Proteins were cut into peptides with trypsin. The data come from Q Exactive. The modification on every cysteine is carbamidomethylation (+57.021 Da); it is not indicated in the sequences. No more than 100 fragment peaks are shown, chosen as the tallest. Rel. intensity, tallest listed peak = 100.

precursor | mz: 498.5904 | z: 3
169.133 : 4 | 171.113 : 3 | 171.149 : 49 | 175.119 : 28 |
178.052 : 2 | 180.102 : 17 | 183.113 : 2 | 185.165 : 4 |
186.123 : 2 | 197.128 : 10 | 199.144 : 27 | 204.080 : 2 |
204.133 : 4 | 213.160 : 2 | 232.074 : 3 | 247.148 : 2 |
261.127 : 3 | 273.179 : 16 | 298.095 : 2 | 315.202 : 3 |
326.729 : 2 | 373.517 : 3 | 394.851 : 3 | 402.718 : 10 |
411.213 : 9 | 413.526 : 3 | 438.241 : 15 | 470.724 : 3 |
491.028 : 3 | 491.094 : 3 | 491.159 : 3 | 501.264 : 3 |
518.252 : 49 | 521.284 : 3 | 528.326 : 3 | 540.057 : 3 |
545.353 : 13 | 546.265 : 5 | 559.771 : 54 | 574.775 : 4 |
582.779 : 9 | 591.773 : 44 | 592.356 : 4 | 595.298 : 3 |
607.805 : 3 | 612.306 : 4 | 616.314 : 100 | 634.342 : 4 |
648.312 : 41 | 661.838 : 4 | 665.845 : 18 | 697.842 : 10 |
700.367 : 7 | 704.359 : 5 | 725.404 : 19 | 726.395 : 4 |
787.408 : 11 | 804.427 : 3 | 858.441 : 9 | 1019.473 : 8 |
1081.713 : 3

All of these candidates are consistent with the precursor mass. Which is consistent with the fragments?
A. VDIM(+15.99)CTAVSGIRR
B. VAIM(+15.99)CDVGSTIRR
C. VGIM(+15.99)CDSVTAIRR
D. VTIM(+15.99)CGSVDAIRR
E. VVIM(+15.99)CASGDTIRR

Answer: E
Count of matched b and y ions: 2 for A, 5 for B, 2 for C, 2 for D and 11 for E.

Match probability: 0.99
Fragment annotation: 175.119 y1 +R, 545.353 y4 +TIR, 273.179 y4^2, 804.427 y7 +SGD, 402.718 y7^2, 438.241 y8^2 +A, 518.252 y9^2 +C, 591.773 y10^2 +M(+15.99), 394.851 y10^3, 648.312 y11^2 +I, 697.842 y12^2 +V, 199.144 b2 +VV, 528.326 y4-NH3, 700.367 y6-NH3, 787.408 y7-NH3, 858.441 y8-NH3, 559.771 y10-CH4SO^2, 616.314 y11-CH4SO^2, 665.845 y12-CH4SO^2, 171.149 a2, 185.165 int(VI-CO), 204.080 int(CA-CO), 213.160 int(VI), 232.074 int(CA), 261.127 int(IM(+15.99))